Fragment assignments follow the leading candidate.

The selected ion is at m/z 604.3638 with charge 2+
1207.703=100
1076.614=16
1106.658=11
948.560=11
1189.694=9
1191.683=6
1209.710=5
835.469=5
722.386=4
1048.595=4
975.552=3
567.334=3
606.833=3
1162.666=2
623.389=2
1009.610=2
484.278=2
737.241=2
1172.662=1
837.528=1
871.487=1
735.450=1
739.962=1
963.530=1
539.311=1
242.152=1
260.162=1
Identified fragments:
  260.162 y2+
  623.389 y5+
  837.528 y7+
  1009.610 y9+
  1106.658 y10+
  722.386 b7+
  835.469 b8+
  948.560 b9+
  1076.614 b10+
  242.152 a3+
  1207.703 p+
  484.278 int PATTL
Matches:
- TPATTLHLLQL: 0.99
Elemental formula: C55H94N14O16
Monoisotopic mass: 1206.6972 Da
Share of listed intensity explained: 78%
Backbone bonds with an ion: 8 of 10
From protein: TP53-binding protein 1 (TP53BP1, Q12888)
Position in protein: 334-344
Taxon: Homo sapiens

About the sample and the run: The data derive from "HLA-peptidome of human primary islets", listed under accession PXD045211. Sample organism: Homo sapiens. Sample details: material: pancreatic islets; clinical group: non-diabetic donor; treatment: none (untreated); extract: HLA class I-bound peptides (W6/32 immunoprecipitation). Digestion: none; peptides measured without protease treatment. Instrument = timsTOF SCP.